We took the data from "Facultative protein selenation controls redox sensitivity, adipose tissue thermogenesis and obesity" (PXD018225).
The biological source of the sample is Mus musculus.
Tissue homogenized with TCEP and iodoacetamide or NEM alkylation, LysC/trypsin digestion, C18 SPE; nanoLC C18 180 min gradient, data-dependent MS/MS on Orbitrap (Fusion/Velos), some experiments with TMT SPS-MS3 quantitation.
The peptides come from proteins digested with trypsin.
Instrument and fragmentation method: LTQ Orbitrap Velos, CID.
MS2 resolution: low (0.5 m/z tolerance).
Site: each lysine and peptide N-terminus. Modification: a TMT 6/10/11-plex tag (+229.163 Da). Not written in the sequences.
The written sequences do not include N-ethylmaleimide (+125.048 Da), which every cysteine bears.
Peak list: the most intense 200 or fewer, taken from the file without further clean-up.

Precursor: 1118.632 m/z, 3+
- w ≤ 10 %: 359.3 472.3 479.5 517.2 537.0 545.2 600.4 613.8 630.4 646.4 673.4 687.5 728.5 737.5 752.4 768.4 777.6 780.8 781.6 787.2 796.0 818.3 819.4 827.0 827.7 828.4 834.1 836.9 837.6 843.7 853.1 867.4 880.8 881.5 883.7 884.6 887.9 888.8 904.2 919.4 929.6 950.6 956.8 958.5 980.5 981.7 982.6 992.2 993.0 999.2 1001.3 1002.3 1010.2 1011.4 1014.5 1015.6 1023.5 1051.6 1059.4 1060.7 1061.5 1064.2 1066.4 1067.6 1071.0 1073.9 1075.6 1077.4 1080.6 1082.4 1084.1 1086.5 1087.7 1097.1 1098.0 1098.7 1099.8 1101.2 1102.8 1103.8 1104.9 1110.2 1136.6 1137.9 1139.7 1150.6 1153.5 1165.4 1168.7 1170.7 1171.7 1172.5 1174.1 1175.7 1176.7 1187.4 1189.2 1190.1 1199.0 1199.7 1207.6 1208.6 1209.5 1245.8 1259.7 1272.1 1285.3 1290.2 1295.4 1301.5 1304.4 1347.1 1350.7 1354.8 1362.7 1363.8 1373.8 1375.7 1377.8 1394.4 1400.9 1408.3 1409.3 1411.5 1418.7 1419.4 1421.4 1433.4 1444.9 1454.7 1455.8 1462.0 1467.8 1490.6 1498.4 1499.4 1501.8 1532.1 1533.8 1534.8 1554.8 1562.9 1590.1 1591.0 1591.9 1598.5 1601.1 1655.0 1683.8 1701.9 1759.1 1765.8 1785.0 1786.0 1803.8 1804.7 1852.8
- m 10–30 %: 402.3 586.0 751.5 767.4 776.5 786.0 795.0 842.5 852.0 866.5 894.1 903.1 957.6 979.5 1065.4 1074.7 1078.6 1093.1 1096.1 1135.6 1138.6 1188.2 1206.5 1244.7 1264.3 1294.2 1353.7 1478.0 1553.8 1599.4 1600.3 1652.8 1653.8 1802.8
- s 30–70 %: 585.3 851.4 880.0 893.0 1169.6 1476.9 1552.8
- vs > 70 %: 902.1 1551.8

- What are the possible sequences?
  ELQKPDGFQSLTPTFAGVLVHIDNLR
Assignment confidence: very high

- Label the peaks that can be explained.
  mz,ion
402.3,y(3)
517.2,y(4)
866.5,y(7)
979.5,y(8)
1078.6,y(9)
1135.6,y(10)
1206.5,y(11)
1353.7,y(12)
1454.7,y(13)
1551.8,y(14)
776.5,y(14)++
1652.8,y(15)
1765.8,y(16)
1093.1,y(20)++
472.3,b(2)
600.4,b(3)
957.6,b(4)
1169.6,b(6)
585.3,b(6)++
1373.8,b(8)
1501.8,b(9)
751.5,b(9)++
795.0,b(10)++
1701.9,b(11)
851.4,b(11)++
1802.8,b(12)
902.1,b(12)++
1074.7,b(15)++
1138.6,b(17)++
1188.2,b(18)++
1244.7,b(19)++
1294.2,b(20)++
1362.7,b(21)++
1476.9,b(23)++
1785.0,b(12)-H2O
867.4,y(7) isotope
958.5,b(4) isotope
980.5,y(8) isotope
1136.6,y(10) isotope
1170.7,b(6) isotope
1207.6,y(11) isotope
1354.8,y(12) isotope
1455.8,y(13) isotope
1552.8,y(14) isotope
1653.8,y(15) isotope
1803.8,b(12) isotope